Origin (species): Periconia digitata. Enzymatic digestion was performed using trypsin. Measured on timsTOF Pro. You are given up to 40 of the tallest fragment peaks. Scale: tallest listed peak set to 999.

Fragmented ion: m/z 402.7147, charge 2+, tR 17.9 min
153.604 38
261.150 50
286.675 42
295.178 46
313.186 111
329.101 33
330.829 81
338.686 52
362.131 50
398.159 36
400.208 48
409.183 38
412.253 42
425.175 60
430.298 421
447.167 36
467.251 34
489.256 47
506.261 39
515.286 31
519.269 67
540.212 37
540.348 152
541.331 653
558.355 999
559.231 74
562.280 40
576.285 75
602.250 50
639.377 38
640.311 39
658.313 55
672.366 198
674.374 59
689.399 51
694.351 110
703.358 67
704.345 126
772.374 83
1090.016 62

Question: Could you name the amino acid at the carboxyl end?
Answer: K = lysine.

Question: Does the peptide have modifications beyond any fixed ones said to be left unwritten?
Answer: No modifications to list.

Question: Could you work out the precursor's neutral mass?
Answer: 803.415 Da, which is the difference m/z − 1.00728 multiplied by 2.

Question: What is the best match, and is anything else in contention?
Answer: DMQALVK
ID confidence: 90%

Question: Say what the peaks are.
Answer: int QAL = 313.186 | int QALV = 412.253 | y4 = 430.298 | y5-NH3 = 541.331 | y5 = 558.355 | b6-H2O = 640.311 | b6 = 658.313 | y6-NH3 = 672.366 | y6 = 689.399

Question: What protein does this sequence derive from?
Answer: Purine nucleoside phosphorylase (PDIGIT_LOCUS6299, A0A9W4XQ28), residues 306 to 312.

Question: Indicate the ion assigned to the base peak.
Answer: m/z 558.355 is identified as y5, representing the last 5 residues (QALVK), charge 1+.

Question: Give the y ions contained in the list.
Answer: y4, y5 and y6.

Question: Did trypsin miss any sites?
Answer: Count: 0.